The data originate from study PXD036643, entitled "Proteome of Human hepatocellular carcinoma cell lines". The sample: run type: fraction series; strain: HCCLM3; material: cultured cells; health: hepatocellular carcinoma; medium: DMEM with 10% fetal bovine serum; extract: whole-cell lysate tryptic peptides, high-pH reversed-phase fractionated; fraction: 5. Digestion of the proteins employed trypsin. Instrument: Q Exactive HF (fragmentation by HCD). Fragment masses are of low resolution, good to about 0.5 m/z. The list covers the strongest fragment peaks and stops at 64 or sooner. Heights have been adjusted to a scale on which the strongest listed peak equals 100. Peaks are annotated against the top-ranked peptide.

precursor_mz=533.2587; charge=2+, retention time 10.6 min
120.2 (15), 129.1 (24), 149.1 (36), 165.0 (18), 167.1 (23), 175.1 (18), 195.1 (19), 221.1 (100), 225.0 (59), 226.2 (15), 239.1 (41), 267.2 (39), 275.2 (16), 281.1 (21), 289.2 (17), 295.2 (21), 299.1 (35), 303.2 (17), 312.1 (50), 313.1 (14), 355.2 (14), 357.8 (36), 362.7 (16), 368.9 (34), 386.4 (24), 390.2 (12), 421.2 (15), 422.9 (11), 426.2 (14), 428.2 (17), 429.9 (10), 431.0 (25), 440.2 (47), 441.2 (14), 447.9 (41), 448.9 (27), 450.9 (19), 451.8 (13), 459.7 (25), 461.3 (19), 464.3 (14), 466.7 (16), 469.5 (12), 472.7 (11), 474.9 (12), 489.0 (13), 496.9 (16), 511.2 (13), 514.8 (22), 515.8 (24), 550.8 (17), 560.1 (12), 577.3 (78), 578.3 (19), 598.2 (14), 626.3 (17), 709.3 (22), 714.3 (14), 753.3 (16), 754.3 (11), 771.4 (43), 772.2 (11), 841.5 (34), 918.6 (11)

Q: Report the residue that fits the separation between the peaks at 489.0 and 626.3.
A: The interval measures 137.3 and matches histidine (H), residue mass 137.1.

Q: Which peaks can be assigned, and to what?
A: y1+ (175.1) | y2+ (303.2) | y3+ (440.2) | y4+ (577.3) | y4++ (289.2) | y5+ (714.3) | y5++ (357.8) | y6+ (771.4) | y6++ (386.4) | y7+ (918.6) | y7++ (459.7) | b2+ (295.2) | b4+ (489.0) | b5+ (626.3) | a2+ (267.2) | y3+ M+1 (441.2) | y4+ M+1 (578.3) | y6+ M+1 (772.2)

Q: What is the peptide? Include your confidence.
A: FFGHHHQR [near certain]

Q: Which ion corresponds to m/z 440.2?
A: The peak at m/z 440.2 comes from y3+, that is, the last 3 residues (HQR), charge 1+.

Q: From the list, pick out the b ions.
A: b2, b4 and b5.

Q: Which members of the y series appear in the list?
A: y1, y2, y3, y4, y5, y6 and y7.